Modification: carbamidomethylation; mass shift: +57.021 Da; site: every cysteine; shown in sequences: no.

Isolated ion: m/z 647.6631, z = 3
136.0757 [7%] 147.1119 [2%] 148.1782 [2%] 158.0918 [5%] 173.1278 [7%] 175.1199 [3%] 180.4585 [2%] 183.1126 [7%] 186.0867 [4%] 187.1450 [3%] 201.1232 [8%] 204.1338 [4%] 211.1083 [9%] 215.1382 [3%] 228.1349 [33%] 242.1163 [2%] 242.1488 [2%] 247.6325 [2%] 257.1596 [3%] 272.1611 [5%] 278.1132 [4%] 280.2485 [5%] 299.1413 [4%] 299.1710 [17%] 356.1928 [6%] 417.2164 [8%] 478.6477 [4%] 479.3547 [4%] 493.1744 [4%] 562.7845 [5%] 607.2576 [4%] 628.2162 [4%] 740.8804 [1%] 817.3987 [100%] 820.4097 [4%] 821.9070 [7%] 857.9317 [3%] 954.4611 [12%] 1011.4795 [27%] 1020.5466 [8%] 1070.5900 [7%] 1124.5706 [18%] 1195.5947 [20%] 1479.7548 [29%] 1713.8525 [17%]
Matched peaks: y(1) +R 175.1199 | y(6) 607.2576 | y(8) +PL 817.3987 | y(9) +H 954.4611 | y(10) +G 1011.4795 | y(11)++ +L 562.7845 | y(12) +A 1195.5947 | y(16) 1479.7548 | y(17)++ +Y 821.9070 | y(18) +A 1713.8525 | b(2) +LN 228.1349 | b(3) +A 299.1710 | b(12) 1124.5706 | y(1)-NH3 158.0918 | b(2)-NH3 211.1083 | int NA 186.0867 | int AVA 242.1488 | int YGG 278.1132 | immonium Y 136.0757
Possible sequences: {"LNAYGGAVALGHPLGCSGAR": "99%"}
Mods: only the fixed ones
Formula: C83H133N27O25S
Error: -0.6 ppm
Bond coverage: 10 of 19
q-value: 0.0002
Neutral mass: 1939.967 Da
Order taken from the database: L1-N2, G5-V8, P13-L14, G15-A19

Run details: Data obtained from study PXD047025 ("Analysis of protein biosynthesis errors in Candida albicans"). Organism of origin: Candida albicans. Sample conditions: strain: T0; genotype: wild type; material: cells; medium: YPD; time: exponential phase (OD 1.0-1.5). For digestion, trypsin was used. Source instrument: Q Exactive.